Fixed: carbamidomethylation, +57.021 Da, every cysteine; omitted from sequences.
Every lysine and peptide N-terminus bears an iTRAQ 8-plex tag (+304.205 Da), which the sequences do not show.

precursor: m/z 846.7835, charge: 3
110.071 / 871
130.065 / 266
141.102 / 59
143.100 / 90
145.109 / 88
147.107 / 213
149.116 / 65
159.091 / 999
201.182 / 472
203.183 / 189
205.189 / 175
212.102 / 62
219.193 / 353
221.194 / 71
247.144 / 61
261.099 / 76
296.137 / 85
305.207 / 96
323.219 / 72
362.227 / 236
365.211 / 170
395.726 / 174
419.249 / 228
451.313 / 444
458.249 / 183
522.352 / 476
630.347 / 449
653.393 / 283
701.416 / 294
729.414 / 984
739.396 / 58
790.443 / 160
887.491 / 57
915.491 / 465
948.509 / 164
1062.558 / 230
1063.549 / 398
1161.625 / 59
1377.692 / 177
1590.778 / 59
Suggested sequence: GGPNVWFVSNIDGTHMAK
Match confidence: confident
Share of listed intensity explained: 73%; Backbone bonds with an ion: 13 of 17; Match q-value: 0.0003; Taxon: Ctenopharyngodon idella; Observed mass: 2537.329 Da; Residues whose order the peaks leave open: P3-N4, S9-I11, G13-T14
Explained peaks:
451.313,y1
522.352,y2
653.393,y3
790.443,y4
395.726,y4 2+
948.509,y6
1063.549,y7
1377.692,y10
362.227,b1
419.249,b2
630.347,b4
729.414,b5
915.491,b6
1062.558,b7
1161.625,b8
1590.778,b12
701.416,a5
887.491,a6
212.102,int(PN)
247.144,int(FV)
110.071,imm H
159.091,imm W
305.207,tag ion

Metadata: The protease here was trypsin. What were the spectra measured on? Q Exactive.